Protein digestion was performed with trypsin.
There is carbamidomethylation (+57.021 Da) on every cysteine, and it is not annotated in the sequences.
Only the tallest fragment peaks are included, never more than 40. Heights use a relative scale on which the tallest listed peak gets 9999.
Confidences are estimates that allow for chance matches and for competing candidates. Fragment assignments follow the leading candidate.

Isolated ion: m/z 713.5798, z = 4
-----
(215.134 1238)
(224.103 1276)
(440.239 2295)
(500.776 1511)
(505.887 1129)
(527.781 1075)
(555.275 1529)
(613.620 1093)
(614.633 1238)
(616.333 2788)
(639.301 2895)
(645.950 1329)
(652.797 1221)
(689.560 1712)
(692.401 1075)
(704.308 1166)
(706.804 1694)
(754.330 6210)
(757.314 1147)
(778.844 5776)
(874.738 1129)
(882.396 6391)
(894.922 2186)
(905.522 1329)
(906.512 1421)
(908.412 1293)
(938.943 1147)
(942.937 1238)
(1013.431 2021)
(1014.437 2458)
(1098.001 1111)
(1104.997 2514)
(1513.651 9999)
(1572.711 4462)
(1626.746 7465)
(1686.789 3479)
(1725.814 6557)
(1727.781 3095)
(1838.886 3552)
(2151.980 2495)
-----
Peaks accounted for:
639.301 → y5
754.330 → y6
882.396 → y7
1013.431 → y8
1572.711 → y13
2151.980 → y18
1104.997 → y19++
215.134 → b2
1513.651 → b15
1626.746 → b16
1725.814 → b17
1838.886 → b18
440.239 → b5-H2O
555.275 → b6-NH3
1014.437 → y8 iso1
Hits: {"LTTAANAGDYSTLPDIVLMQDNSYQK, carrying a sodium ion in place of a proton (+21.982 Da) at an undetermined site": "uncertain, 40%"}
Neutral mass: 2850.290 Da